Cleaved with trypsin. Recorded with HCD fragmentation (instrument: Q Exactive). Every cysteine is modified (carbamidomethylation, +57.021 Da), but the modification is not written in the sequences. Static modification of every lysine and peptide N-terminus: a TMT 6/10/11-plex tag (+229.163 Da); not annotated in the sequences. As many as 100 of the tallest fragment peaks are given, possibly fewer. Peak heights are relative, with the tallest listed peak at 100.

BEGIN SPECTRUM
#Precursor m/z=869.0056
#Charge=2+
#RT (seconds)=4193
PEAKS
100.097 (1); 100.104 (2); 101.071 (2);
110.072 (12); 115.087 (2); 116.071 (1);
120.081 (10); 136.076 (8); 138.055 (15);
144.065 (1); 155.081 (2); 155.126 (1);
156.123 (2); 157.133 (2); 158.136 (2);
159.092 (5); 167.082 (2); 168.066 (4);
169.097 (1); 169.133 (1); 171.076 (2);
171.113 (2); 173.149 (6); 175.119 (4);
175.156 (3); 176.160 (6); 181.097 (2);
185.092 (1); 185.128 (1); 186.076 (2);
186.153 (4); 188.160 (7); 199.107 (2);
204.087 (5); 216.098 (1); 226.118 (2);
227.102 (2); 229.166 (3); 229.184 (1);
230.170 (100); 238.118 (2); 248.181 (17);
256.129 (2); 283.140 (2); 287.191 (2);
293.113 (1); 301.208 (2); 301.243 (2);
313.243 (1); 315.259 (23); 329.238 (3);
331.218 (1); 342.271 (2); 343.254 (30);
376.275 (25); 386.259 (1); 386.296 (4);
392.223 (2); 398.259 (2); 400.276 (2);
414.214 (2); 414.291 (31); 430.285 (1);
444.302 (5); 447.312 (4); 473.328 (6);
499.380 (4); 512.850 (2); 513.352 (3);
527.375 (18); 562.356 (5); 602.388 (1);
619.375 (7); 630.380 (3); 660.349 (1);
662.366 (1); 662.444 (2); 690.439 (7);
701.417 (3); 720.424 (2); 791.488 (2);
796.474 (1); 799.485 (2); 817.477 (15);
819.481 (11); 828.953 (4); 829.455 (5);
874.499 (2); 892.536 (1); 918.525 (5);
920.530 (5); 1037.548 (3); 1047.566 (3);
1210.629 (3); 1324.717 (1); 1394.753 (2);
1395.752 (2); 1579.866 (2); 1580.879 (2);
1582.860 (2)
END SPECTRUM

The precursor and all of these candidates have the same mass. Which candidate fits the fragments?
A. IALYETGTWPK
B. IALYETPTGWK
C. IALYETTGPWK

B

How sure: high
Peak assignments: 230.17 = cleaved tag; 414.29 = b2+; 343.25 = b1+; 376.28 = y1+; 315.26 = a1+; 527.38 = b3+; 817.48 = y5+; 819.48 = b5+; 136.08 = imm Y; 690.44 = b4+; 619.38 = y3+; 562.36 = y2+; 920.53 = b6+; 159.09 = imm W; 918.53 = y6+; 499.38 = a3+; 386.30 = a2+; 1210.63 = y8+; 1047.57 = y7+; 662.44 = a4+; 720.42 = y4+; 238.12 = PTG-H2O internal; 791.49 = a5+; 1395.75 = y10+ isotope; 1394.75 = y10+; 256.13 = PTG internal; 892.54 = a6+; 662.37 = y9++